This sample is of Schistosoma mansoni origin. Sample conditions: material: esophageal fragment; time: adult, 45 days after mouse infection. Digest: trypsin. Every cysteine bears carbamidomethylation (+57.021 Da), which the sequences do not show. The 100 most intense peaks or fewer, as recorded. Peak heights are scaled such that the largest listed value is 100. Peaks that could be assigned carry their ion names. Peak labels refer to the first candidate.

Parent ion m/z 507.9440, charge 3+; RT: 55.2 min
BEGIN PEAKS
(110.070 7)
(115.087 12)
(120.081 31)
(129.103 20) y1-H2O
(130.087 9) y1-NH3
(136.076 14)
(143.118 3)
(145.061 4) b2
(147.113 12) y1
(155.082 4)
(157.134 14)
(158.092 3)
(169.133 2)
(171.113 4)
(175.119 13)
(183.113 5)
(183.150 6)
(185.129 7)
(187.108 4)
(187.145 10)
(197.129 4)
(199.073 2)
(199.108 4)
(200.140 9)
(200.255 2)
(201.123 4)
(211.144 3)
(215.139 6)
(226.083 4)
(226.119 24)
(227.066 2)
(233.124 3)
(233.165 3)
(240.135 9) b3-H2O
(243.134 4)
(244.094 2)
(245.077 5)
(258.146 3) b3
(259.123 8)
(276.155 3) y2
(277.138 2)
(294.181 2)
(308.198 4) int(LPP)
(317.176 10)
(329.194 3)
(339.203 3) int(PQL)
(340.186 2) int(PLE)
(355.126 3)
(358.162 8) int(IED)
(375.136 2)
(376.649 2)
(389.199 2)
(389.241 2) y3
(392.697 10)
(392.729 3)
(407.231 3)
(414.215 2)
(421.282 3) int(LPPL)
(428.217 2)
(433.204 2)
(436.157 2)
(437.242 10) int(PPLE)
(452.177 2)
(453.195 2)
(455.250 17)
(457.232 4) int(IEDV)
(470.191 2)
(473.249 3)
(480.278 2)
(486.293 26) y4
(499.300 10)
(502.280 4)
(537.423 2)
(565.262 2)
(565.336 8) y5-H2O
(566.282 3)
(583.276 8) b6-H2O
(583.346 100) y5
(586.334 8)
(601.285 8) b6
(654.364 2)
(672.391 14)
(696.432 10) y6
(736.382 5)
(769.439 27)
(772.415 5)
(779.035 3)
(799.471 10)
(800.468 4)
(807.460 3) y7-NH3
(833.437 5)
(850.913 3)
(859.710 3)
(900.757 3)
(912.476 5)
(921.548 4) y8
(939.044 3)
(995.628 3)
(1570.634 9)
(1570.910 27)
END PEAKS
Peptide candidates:
1) GSIEDVPQLPPLEK (very strong, 99%)
Modifications: none
Calculated monoisotopic mass: 1520.8086 Da
Error: +1.0 ppm
Share of listed intensity explained: 36%
Bonds covered: 9 of 13
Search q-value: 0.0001